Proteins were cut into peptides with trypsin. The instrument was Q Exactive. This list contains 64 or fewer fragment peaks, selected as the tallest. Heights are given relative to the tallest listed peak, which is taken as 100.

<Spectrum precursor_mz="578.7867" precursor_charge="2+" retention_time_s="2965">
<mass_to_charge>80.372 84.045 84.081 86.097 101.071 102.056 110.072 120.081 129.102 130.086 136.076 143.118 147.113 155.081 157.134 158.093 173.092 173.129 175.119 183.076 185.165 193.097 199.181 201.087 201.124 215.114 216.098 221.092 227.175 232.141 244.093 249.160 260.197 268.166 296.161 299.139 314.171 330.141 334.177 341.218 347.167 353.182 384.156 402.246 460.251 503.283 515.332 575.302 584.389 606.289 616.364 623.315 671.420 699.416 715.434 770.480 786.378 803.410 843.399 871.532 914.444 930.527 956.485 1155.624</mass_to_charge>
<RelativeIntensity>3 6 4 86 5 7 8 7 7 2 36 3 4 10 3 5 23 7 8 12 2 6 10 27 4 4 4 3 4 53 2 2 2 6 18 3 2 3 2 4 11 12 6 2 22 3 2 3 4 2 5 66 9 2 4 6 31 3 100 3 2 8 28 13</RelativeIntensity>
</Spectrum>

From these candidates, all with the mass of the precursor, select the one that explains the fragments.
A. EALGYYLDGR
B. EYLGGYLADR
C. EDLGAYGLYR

A, EALGYYLDGR. b and y ions that find a matching peak: 10 for A, 1 for B and 1 for C.

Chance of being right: 99%
Marked peaks: 84.045 imm E-18, 86.097 imm L/I, 102.056 a1, 136.076 imm Y, 158.093 y1-17, 173.092 a2, 175.119 y1, 183.076 b2-18, 193.097 int. GY-28, 201.087 b2, 215.114 y2-17, 221.092 int. GY, 232.141 y2, 296.161 b3-18, 314.171 b3, 330.141 y3-17, 334.177 int. LGY, 347.167 y3, 353.182 b4-18, 384.156 int. GYY, 460.251 y4, 606.289 y5-17, 623.315 y5, 786.378 y6, 843.399 y7, 956.485 y8